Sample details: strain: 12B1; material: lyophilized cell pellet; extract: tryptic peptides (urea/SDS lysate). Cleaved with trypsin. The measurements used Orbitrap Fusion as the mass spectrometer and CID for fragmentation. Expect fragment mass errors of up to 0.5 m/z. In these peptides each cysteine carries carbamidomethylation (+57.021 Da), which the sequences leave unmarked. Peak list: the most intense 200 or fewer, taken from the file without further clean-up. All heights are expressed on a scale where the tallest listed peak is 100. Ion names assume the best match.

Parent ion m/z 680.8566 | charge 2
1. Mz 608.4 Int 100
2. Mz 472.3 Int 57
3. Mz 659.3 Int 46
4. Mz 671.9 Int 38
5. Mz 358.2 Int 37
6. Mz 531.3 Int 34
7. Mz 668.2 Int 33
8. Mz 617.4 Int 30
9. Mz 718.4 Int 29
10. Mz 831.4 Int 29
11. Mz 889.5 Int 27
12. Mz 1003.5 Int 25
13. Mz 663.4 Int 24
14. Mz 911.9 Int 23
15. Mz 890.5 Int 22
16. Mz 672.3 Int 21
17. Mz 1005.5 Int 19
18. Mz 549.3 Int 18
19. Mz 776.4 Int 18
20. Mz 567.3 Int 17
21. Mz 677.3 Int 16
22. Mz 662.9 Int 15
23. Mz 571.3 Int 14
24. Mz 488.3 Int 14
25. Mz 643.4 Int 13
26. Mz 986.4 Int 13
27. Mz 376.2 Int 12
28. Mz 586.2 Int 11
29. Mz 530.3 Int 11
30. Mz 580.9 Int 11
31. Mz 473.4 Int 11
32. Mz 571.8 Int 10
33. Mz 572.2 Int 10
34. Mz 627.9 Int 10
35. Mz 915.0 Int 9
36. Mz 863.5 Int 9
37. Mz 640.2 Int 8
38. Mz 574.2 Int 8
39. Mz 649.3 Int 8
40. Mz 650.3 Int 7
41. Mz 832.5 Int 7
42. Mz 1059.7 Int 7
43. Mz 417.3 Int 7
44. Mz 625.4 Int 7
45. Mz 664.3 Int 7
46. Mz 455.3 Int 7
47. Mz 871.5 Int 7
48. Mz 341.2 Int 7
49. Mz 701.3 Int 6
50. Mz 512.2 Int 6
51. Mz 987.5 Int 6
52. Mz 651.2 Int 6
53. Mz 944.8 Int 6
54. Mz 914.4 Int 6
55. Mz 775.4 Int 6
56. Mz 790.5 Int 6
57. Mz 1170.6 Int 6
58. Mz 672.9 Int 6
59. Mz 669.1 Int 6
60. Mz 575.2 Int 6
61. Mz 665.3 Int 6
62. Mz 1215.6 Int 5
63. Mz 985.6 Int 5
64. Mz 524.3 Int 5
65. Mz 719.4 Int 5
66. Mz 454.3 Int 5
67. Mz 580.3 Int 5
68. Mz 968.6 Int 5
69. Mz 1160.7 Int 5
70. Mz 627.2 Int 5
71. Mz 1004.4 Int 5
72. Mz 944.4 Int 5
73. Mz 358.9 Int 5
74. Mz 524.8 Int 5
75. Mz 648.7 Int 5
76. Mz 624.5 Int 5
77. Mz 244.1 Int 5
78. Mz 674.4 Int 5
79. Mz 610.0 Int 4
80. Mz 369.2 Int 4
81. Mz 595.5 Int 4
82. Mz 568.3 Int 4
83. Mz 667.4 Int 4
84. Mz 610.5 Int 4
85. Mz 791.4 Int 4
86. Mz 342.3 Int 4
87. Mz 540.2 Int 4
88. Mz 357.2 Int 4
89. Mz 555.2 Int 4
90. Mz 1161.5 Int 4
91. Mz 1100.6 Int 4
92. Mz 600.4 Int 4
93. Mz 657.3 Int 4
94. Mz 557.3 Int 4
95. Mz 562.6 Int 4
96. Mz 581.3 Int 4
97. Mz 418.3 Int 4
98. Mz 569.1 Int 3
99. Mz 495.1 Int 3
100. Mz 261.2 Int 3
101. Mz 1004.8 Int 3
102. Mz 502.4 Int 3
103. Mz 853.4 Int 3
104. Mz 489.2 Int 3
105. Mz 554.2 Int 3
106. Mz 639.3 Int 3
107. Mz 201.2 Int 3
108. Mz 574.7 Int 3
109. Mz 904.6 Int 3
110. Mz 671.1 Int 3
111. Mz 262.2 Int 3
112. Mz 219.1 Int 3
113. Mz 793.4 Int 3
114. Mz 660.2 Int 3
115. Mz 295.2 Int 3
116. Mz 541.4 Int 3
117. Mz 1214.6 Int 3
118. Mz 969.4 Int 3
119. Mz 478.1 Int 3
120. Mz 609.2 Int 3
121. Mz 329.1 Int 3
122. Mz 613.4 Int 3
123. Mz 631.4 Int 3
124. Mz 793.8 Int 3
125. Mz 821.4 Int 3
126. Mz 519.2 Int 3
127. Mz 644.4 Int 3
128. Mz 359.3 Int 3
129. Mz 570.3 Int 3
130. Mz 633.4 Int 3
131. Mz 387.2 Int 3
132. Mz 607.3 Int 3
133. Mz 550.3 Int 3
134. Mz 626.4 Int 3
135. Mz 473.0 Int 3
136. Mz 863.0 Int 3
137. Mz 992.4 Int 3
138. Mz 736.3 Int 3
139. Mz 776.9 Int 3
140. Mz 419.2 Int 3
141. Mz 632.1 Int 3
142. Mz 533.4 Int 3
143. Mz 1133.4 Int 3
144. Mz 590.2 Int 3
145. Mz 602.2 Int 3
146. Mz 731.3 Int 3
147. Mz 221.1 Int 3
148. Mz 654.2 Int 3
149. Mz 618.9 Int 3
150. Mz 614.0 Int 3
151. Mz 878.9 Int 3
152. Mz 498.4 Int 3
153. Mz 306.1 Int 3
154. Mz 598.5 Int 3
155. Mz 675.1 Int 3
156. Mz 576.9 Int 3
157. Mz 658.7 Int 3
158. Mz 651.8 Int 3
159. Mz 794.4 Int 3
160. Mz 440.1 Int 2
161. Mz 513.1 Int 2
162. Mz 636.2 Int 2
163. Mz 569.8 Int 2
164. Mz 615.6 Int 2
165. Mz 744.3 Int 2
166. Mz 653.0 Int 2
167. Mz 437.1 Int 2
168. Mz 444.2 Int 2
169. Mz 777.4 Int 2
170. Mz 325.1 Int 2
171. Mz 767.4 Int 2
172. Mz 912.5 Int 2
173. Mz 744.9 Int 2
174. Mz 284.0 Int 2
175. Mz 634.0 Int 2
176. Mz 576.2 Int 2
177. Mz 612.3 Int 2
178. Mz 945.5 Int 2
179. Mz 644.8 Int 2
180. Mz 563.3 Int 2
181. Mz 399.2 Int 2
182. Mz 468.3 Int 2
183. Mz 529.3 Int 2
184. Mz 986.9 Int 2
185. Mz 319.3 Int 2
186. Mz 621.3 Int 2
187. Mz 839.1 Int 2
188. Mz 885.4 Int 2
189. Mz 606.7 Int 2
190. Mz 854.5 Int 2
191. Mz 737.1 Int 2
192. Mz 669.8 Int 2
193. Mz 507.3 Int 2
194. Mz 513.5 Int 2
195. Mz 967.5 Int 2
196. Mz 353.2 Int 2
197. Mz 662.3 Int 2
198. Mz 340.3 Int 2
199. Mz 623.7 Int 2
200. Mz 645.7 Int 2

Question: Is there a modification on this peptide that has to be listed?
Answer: Yes. Reportable: oxidation on M7.

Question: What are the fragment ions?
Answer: y2 +NK 261.2; y3 +P 358.2; y4 +N 472.3; y5 +V 571.3; y6 +M(ox) 718.4; y7 +L 831.4; y10^2+ +TDL 580.9; b2 +LS 201.2; b5 +TDL 530.3; b6 +L 643.4; b7 +M(ox) 790.5; b8 +V 889.5; b9 +N 1003.5; b10 +P 1100.6; b11 +N 1214.6; y10-18^2+ 571.8; b4-18 399.2; b5-18 512.2; b6-18 625.4; b8-18 871.5; b9-17 986.4; prec-18^2+ 671.9; b5-18 iso1 513.1; b6-18 iso1 626.4; b6 iso1 644.4; y6 iso1 719.4; y7 iso1 832.5; b9 iso1 1004.4

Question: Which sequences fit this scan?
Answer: LSTDLLM(ox)VNPNK
Confidence: very high

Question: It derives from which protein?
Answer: Phytanoyl-CoA dioxygenase (AB1Y20_022965, A0AB34JEU7), residues 162 to 173.

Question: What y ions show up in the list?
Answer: y2, y3, y4, y5, y6, y7 and y10.